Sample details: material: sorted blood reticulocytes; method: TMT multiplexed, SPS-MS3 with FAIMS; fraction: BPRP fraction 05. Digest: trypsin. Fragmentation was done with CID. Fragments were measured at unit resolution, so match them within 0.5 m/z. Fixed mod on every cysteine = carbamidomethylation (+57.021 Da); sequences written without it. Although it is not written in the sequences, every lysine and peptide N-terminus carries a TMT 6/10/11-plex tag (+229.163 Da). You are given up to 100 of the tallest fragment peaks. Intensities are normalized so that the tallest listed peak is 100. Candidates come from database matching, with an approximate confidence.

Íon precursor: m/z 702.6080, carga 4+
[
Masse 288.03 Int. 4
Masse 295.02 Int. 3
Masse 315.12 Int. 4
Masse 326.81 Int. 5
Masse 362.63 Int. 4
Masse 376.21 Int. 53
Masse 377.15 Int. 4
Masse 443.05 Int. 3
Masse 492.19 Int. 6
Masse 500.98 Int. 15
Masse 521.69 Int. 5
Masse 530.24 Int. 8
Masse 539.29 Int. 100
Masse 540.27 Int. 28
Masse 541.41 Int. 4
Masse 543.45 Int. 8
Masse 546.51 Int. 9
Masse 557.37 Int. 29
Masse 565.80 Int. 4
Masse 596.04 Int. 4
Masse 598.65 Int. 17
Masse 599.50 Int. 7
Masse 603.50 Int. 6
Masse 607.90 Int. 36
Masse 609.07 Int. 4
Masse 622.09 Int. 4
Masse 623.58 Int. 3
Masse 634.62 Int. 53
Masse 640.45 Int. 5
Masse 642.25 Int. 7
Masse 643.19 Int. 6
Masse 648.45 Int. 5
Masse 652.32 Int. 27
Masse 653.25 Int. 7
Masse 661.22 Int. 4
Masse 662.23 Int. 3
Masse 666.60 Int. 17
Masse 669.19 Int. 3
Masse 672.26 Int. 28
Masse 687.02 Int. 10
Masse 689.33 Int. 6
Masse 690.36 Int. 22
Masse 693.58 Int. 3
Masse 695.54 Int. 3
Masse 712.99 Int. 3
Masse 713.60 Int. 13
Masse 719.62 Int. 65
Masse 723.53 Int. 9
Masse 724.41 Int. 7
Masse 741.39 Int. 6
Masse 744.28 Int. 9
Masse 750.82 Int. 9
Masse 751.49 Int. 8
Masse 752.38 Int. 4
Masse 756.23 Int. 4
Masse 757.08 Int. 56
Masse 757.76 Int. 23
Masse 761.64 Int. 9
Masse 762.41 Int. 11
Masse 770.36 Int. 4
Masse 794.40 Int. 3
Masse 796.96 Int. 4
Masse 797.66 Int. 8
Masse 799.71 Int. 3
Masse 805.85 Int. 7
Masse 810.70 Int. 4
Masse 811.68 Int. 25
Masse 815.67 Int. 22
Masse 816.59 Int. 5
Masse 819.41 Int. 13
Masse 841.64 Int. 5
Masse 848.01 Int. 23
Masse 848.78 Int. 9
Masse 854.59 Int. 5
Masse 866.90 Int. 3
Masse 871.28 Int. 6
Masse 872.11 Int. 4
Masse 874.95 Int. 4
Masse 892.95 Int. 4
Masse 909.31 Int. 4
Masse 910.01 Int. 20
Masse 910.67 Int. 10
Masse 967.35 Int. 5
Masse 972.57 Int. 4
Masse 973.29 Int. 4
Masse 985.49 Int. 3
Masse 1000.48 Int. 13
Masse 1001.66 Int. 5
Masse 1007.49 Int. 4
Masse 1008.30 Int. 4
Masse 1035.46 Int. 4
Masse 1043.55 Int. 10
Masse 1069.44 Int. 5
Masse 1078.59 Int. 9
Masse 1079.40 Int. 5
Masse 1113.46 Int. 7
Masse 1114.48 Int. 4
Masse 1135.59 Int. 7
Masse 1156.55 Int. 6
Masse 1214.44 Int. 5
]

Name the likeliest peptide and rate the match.
#1 EGNPEEDITADQTNAQAAALYK, 0.99

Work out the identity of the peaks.
* 376.21 = y1
* 377.15 = y1 isotope
* 530.24 = b3
* 539.29 = y2
* 540.27 = y2 isotope
* 557.37 = b8 2+
* 607.90 = b9 2+
* 652.32 = y3
* 653.25 = y3 isotope
* 723.53 = y4
* 794.40 = y5
* 815.67 = b13 2+
* 848.01 = y14 2+
* 1000.48 = b7
* 1001.66 = b7 isotope
* 1078.59 = b19 2+
* 1113.46 = b8
* 1114.48 = b8 isotope
* 1214.44 = b9

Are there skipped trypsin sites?
The peptide contains none.

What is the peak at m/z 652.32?
The peak at m/z 652.32 belongs to y3, i.e. the last 3 residues (LYK), charge 1+.

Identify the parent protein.
Macrophage-capping protein (Capg, Q99LB4, Mus musculus), residues 233 to 254.